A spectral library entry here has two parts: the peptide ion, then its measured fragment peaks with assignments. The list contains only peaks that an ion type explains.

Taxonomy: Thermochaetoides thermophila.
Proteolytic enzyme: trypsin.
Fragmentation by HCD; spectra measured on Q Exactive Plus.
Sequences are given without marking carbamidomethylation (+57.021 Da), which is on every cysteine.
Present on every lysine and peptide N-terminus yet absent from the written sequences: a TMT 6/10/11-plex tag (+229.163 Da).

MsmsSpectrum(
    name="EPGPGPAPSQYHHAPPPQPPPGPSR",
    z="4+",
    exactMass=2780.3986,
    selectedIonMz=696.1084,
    productMz=np.array([110.071,141.102,169.097,195.113,257.143,305.669,323.172,354.195,359.213,416.226,420.224,552.610,584.961,667.362,707.384,724.366,792.891,793.393,818.413,819.403,828.411,835.451,876.938,1126.602,1655.808]),
    abundance=np.array([8,9,10,8,8,35,13,30,15,7,21,14,11,54,100,10,17,21,8,9,44,26,8,11,8]),
    ann=["immonium H","int(PA-CO)","int(PA)","int(PP)","y5²⁺","y6²⁺","int(PPQ)","y7²⁺","b1","y4","int(PPPQ)","b14³⁺","b15³⁺","b5","y7","b12²⁺","b13²⁺","b13²⁺ M+1","y8-NH3","b14-H2O²⁺","b14²⁺","b7","b15²⁺","y11","b14"]
)
Conf.: very strong, 99%

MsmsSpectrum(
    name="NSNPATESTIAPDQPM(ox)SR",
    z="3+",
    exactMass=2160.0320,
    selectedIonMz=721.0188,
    productMz=np.array([175.119,230.170,231.097,423.693,442.241,506.239,545.289,570.300,634.299,685.329,713.379,782.380,796.411,814.428,846.377,853.418,917.414,943.469,966.502,1012.490,1030.501,1113.541,1131.549]),
    abundance=np.array([13,23,8,13,11,19,100,35,25,8,50,66,20,21,50,42,28,18,15,15,17,28,16]),
    ann=["y1","cleaved tag","int(TE)","y7²⁺","y4-CH4SO","y4","b3","y5-CH4SO","y5","y6-CH4SO","b5","y7-CH4SO","b6-H2O","b6","y7","y8-CH4SO","y8","b7","y9-CH4SO","b8-H2O","b8","b9-H2O","b9"]
)
Conf.: very strong, 99%

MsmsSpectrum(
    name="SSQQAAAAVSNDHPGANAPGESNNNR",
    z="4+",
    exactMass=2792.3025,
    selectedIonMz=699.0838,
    productMz=np.array([110.071,143.082,404.234,444.202,454.168,532.294,604.281,649.300,660.353,731.390,790.346,802.428,873.466,875.881,887.398,918.449,925.415,944.503,953.965,958.435,960.932,996.452,1031.969,1072.480,1200.539,1280.566,1297.589]),
    abundance=np.array([24,11,21,30,13,74,29,13,74,44,42,31,18,29,88,20,27,22,12,16,31,26,15,14,16,13,100]),
    ann=["immonium H","int(AA)","b2","y8²⁺","int(SNDH)","b3","y5","y13²⁺","b4","b5","y7","b6","b7","y17²⁺","y8","b17²⁺","y18²⁺","b8","b18²⁺","y9","y19²⁺","y20²⁺","y21²⁺","y10","y12","y13-NH3","y13"]
)
Conf.: very strong, 99%

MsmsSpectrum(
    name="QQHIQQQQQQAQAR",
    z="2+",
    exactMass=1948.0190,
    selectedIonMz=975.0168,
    productMz=np.array([175.119,230.170,246.156,330.234,358.229,445.252,458.293,486.288,573.310,595.351,623.346,688.866,701.370,708.436,736.431,752.893,788.408,829.430,864.490,957.487,966.505,992.546,1085.544,1120.609,1121.608,1196.581,1213.601,1326.684,1463.739,1591.798,1592.810]),
    abundance=np.array([36,47,11,25,76,15,19,68,14,41,100,12,13,16,54,11,13,20,39,28,87,24,40,9,10,13,74,45,34,15,17]),
    ann=["y1","cleaved tag","y2","a1","b1","y4","a2","b2","y5","a3","b3","b9²⁺","y6","a4","b4","b10²⁺","b11²⁺","y7","b5","y8","precursor-NH3²⁺","b6","y9","b7","b7 M+1","y10-NH3","y10","y11","y12","y13","y13 M+1"]
)
Conf.: very strong, 99%